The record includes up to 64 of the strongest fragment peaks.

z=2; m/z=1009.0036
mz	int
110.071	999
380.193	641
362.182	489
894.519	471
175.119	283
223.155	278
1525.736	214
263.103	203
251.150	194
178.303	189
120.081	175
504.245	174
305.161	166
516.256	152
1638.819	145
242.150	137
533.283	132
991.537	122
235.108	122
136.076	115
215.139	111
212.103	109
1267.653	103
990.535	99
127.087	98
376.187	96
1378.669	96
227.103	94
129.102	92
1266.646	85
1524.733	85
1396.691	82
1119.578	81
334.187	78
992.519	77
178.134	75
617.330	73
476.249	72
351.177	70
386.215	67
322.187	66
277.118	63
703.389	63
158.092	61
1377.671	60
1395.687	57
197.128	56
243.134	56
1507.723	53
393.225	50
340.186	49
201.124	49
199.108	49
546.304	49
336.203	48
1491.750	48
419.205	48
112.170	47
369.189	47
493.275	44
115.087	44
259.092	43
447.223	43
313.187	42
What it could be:
- ELHIEEFESSLGLPNRF (99%)
Elemental formula: C91H137N23O29
Calculated monoisotopic mass: 2015.9953 Da
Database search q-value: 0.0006
From protein: Tyrosinase copper-binding domain-containing protein (O3P69_015327, A0AAW0T6A2)
Position in protein: 575-591
Protein's organism: Scylla paramamosain
Specificity: one end was not made by the enzyme
Order not shown by the fragments: E1-L2, S9-L11, G12-L13, P14-N15, R16-F17
Fragment ions: [(110.071, "immonium H"), (380.193, "b3+"), (362.182, "b3-H2O+"), (223.155, "int LH-CO"), (251.150, "int LH"), (120.081, "immonium F"), (305.161, "y2-NH3+"), (516.256, "y4-NH3+"), (533.283, "y4+"), (991.537, "y9+ 13C"), (215.139, "a2+"), (212.103, "int PN"), (1267.653, "y11+ 13C"), (990.535, "y9+"), (1378.669, "y12-NH3+"), (1266.646, "y11+"), (1524.733, "y13+"), (1396.691, "y12+ 13C"), (1119.578, "y10+"), (322.187, "y2+"), (277.118, "int EF"), (703.389, "y6+"), (1377.671, "y12-H2O+"), (1395.687, "y12+"), (243.134, "b2+"), (201.124, "int SL"), (419.205, "y3-NH3+"), (493.275, "b4+"), (259.092, "int EE")]

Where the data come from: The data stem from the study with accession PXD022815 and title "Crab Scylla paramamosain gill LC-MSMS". The sample was obtained from Scylla paramamosain. Gill proteins extracted with 8 M urea and sonication, cleaned up, separated by SDS-PAGE in five fractions, in-gel trypsin digestion, fractions pooled; C18 nanoLC with 194 min gradient on Orbitrap Fusion Lumos, DDA HCD; MaxQuant LFQ. Peptides were produced with trypsin as the protease. The instrument was Orbitrap Fusion Lumos, and the fragmentation method was HCD.